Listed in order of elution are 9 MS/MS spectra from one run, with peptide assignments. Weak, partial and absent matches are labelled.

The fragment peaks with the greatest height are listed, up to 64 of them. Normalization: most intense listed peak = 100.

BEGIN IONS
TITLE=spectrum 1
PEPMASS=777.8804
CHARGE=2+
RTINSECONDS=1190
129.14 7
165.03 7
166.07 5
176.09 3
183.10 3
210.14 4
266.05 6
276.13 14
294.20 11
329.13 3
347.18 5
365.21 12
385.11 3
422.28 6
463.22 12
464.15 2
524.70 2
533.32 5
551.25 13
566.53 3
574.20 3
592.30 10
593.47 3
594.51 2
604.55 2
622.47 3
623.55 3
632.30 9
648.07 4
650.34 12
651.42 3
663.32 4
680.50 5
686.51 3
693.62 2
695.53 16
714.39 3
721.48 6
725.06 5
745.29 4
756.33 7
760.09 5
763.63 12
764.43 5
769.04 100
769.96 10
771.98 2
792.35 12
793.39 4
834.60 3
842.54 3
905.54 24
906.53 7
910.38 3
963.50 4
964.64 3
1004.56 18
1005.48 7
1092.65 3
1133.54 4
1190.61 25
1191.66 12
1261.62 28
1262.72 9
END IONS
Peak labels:
463.22	y5
592.30	y6
721.48	y7
792.35	y8
905.54	y9
1004.56	y10
1133.54	y11
1190.61	y12
1261.62	y13
695.53	y14++
166.07	b1
294.20	b2
365.21	b3
422.28	b4
551.25	b5
650.34	b6
763.63	b7
834.60	b8
963.50	b9
1092.65	b10
574.20	y6-H2O
276.13	b2-H2O
347.18	b3-H2O
533.32	b5-H2O
632.30	b6-H2O
769.04	p-H2O++
464.15	y5 M+1
593.47	y6 M+1
651.42	b6 M+1
764.43	b7 M+1
793.39	y8 M+1
906.53	y9 M+1
964.64	b9 M+1
1005.48	y10 M+1
1191.66	y12 M+1
1262.72	y13 M+1
Top candidate: [+27.9949]-HKAGEVIAEEGSSGR
Confidence: probable, 90%
Calculated mass: 1553.7434 Da
Bond coverage: 10 of 14
Stretches of unproven order: G11-R15

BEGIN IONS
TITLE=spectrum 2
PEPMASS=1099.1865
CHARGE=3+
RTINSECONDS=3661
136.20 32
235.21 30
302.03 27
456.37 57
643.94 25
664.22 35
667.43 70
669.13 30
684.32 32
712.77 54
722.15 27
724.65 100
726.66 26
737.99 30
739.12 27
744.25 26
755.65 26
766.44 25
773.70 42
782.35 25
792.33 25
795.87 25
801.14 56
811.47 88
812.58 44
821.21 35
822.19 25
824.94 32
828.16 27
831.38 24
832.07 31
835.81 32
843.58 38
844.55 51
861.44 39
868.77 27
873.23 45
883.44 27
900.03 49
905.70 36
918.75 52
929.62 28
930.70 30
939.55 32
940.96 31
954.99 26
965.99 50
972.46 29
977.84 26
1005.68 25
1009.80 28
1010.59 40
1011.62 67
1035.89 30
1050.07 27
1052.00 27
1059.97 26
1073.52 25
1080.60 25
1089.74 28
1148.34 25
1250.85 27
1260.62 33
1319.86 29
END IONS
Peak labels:
456.37	y4
667.43	y6
724.65	y7
811.47	y8
939.55	y9
1010.59	y10
1260.62	y12
795.87	y15++
1011.62	y28+++
643.94	b11++
918.75	b16++
235.21	a2
136.20	Imm-Y
812.58	y8 M+1
Top candidate: VYGQQQVM[+15.9949]AHQMSISMAQSYAQSGPNPALR selected as M+1
Confidence: likely, 80%

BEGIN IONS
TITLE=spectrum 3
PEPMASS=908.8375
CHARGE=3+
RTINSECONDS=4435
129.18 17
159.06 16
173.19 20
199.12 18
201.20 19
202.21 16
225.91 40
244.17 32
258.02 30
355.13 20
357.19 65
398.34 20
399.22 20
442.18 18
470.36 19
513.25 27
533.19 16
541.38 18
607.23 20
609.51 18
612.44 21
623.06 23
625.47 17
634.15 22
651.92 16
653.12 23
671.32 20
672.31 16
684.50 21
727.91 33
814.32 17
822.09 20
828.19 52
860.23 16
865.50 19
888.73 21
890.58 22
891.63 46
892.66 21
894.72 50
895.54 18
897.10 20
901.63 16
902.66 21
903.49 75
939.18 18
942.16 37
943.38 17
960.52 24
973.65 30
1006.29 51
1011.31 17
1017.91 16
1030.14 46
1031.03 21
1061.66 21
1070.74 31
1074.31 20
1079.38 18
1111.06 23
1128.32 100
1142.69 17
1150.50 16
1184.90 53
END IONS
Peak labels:
355.13	y3
903.49	y8
960.52	y9
891.63	y17++
942.16	y18++
1006.29	y19++
1070.74	y20++
1128.32	y21++
1184.90	y22++
828.19	y23+++
244.17	b2
357.19	b3
470.36	b4
634.15	b11++
129.18	y1-H2O
201.20	y2-NH3
671.32	y19+++ or y13-H2O++
1061.66	y10 or b20++
Top candidate: [+43.0058]-SILIDEKTPILVQGITGDKGTFHAK
Confidence: probable, 85%
Calculated mass: 2723.4858 Da
Bond coverage: 11 of 24
Stretches of unproven order: S1-I2, P9-L11, V12-T16, D18-F22, H23-K25

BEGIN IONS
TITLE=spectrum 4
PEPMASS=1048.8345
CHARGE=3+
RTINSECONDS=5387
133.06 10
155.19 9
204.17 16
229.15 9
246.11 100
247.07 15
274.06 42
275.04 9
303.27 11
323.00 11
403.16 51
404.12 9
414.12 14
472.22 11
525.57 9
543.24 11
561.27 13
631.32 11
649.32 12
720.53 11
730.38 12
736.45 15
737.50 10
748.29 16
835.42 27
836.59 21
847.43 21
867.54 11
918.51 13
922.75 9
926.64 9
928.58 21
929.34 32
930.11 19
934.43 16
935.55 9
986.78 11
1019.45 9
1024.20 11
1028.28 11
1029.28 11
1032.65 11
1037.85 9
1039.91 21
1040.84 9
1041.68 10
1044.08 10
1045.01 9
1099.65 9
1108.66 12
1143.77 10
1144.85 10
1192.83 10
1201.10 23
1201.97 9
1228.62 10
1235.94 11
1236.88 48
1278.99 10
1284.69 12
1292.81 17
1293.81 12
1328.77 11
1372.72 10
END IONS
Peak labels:
204.17	y2
303.27	y3
649.32	y6
736.45	y7
835.42	y8
929.34	y17++
986.78	y18++
1143.77	y21++
1235.94	y23++
1292.81	y24++
274.06	b2
403.16	b3
561.27	b5
631.32	y6-H2O
472.22	b4-H2O
543.24	b5-H2O
133.06	a1
246.11	a2
934.43	y9 or b17++
404.12	b3 M+1
Top candidate: C[+57.0215]LESAIANAENN[+0.9840]HDLDVDDLVVSQAFVGK
Confidence: possible, 45%
Alternative assignments: C[+57.0215]LESAIANAEN[+0.9840]NHDLDVDDLVVSQAFVGK [unlikely, 20%]

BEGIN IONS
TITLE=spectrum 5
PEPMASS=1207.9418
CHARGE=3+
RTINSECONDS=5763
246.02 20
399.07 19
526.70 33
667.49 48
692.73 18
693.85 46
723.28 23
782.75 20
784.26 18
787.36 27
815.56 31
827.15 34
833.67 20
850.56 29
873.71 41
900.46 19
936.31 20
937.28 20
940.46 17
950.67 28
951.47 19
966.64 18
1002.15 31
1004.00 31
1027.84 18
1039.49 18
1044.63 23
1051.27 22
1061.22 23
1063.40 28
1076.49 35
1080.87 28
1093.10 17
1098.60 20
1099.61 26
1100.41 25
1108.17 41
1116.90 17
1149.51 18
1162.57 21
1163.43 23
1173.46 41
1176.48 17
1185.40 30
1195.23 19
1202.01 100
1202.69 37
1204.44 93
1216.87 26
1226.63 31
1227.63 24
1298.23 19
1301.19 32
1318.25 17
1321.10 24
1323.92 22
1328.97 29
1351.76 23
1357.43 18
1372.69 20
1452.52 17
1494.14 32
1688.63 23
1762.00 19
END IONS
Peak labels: no assignments
Top candidate: none found

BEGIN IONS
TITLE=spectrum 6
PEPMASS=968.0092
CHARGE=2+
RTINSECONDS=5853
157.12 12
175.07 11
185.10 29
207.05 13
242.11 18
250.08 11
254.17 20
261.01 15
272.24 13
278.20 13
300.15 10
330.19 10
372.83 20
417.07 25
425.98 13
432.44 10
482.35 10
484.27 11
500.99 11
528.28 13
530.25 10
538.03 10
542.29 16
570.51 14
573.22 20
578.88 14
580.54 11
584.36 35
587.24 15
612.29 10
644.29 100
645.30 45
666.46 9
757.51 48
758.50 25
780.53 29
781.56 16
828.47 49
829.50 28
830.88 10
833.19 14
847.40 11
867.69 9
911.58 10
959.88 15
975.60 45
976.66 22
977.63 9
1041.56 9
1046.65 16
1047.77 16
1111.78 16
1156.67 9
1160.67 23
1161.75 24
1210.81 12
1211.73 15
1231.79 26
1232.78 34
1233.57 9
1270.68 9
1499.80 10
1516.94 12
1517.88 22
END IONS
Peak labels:
175.07	y1
530.25	y5
587.24	y6
644.29	y7
757.51	y8
828.47	y9
975.60	y10
1046.65	y11
1160.67	y12
1231.79	y13
1516.94	y16
185.10	b2
272.24	b3
1499.80	y16-NH3
254.17	b3-H2O
573.22	b6-H2O
157.12	y1-H2O or a2
645.30	y7 M+1
829.50	y9 M+1
976.66	y10 M+1
Top candidate: ALSFN[+0.9840]GLANAFAIGGINAGR
Confidence: likely, 80%
Alternative assignments: ALSFNGLAN[+0.9840]AFAIGGINAGR [unlikely, 5%]

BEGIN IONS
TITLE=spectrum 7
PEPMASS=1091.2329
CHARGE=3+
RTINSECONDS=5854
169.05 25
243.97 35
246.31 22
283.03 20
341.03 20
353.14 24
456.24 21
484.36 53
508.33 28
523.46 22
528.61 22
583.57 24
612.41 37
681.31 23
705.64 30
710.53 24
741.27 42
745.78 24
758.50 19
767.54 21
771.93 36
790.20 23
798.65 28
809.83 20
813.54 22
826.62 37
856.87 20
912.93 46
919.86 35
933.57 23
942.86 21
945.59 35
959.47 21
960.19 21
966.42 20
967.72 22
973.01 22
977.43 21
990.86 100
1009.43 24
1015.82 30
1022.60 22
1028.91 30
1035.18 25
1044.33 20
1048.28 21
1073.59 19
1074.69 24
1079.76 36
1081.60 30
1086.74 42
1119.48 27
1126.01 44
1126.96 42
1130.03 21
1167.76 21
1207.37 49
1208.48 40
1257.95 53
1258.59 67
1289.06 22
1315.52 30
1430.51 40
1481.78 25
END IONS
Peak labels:
484.36	y4
612.41	y5
826.62	y7
1167.76	y10
1481.78	y14
912.93	y17++
990.86	y19++
1126.01	y22++
1258.59	y24++
960.19	b20++
283.03	b3-H2O
456.24	b5-NH3
Top candidate: TAQDGNGLTYAQAGVDIDAGN[+0.9840]ALVETIKPLVR
Confidence: possible, 60%
Alternative assignments: TAQDGN[+0.9840]GLTYAQAGVDIDAGNALVETIKPLVR [unlikely, 25%]

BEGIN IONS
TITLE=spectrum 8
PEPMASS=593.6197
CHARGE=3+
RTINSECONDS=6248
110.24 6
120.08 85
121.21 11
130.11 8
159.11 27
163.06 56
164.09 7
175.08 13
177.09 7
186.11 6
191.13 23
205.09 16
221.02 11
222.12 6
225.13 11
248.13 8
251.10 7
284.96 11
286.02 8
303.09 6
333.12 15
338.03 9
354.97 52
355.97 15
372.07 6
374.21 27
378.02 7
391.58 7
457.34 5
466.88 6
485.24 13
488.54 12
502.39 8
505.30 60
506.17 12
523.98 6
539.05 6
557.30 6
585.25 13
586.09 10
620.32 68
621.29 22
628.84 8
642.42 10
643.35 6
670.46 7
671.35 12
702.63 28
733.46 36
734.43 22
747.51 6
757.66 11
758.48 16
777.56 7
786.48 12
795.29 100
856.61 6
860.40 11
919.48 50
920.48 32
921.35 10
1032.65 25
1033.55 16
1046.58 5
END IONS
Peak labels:
175.08	y1
303.09	y2
374.21	y3
505.30	y4
620.32	y5
733.46	y6
919.48	y7
1032.65	y8
585.25	y9++
702.63	y11++
795.29	y13++
191.13	b1
248.13	b2
747.51	b6
860.40	b7
1046.58	b8
523.98	b8++
757.66	y12-H2O++
163.06	a1
628.84	y10++ or b10-H2O++
110.24	Imm-H
120.08	Imm-F
159.11	Imm-W
506.17	y4 M+1
621.29	y5 M+1
734.43	y6 M+1
920.48	y7 M+1
1033.55	y8 M+1
Top candidate: [+43.0058]-FGQFSHLWIDMAQR
Confidence: likely, 75%

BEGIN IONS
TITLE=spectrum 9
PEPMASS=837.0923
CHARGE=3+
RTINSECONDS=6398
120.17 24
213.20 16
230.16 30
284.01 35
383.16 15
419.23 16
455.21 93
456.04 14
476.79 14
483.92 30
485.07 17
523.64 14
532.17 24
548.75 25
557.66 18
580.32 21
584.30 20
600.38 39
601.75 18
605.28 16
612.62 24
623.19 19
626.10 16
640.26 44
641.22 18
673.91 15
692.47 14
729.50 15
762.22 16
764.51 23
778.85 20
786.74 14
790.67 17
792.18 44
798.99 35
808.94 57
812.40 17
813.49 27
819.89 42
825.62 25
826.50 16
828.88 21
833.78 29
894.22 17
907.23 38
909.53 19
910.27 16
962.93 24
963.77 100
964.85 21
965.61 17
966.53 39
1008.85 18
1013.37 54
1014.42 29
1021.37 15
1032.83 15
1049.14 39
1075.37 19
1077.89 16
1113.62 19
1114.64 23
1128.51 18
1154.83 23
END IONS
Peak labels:
640.26	y5
812.40	y7
909.53	y8
455.21	y8++
966.53	y9
483.92	y9++
1113.62	y10
833.78	y15++
907.23	y16++
605.28	y16+++
963.77	y17++
1013.37	y18++
1154.83	y21++
584.30	b6
419.23	y3-NH3
792.18	b15-H2O++
120.17	Imm-F
641.22	y5 M+1
Top candidate: [+43.0058]-ASPDAVIFRPSLVFGPGDGFFNR
Confidence: likely, 65%

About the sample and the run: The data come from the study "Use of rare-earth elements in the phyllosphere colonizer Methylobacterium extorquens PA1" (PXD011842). Organism of origin: Methylorubrum extorquens PA1. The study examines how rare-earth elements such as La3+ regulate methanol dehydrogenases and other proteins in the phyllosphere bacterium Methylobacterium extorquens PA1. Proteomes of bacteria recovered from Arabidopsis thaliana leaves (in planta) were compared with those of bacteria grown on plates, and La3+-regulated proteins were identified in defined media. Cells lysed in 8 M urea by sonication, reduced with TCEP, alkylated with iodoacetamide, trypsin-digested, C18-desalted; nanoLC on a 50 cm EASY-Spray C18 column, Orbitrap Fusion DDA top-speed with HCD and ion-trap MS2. Sample conditions: strain: PA1; material: bacterial cells. The protein sample was treated with trypsin for digestion. Instrument: Orbitrap Fusion (fragmentation by HCD). The fragment scans are low resolution (about ±0.5 m/z).